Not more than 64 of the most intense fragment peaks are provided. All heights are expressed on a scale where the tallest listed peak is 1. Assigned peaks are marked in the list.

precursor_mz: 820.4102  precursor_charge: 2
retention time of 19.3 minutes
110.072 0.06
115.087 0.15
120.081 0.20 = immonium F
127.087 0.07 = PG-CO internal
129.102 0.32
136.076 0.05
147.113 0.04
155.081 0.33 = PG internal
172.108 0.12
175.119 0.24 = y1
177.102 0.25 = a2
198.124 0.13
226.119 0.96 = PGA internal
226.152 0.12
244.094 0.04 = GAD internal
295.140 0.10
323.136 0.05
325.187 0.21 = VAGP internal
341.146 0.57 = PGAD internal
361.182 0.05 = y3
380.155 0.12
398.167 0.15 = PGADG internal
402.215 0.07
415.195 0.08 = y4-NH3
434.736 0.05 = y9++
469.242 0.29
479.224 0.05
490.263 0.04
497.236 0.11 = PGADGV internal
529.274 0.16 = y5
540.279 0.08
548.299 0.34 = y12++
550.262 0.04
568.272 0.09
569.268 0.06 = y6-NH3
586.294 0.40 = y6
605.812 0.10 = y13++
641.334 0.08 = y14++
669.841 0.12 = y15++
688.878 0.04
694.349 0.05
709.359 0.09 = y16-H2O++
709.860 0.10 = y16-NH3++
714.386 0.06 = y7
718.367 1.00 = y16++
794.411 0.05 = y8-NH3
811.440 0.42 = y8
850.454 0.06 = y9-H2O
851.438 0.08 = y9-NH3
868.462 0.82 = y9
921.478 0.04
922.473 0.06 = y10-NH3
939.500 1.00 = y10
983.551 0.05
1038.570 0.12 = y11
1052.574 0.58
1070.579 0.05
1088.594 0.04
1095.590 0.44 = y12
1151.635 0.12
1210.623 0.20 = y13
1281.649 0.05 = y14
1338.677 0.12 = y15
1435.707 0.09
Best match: GFPGADGVAGPKGPAGER (99%)
Mods: none; Calculated mass: 1638.8114 Da; Explained intensity: 76%; Bond coverage: 14 of 17; Protein: Collagen alpha-1(I) chain (COL1A1, P02452); Taxon: Homo sapiens; Residues the ladder does not order: G1-F2, P14-A15, G16-E17

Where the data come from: Organism(s): Homo sapiens. The proteins underwent trypsin digestion. Peptides were fragmented with HCD.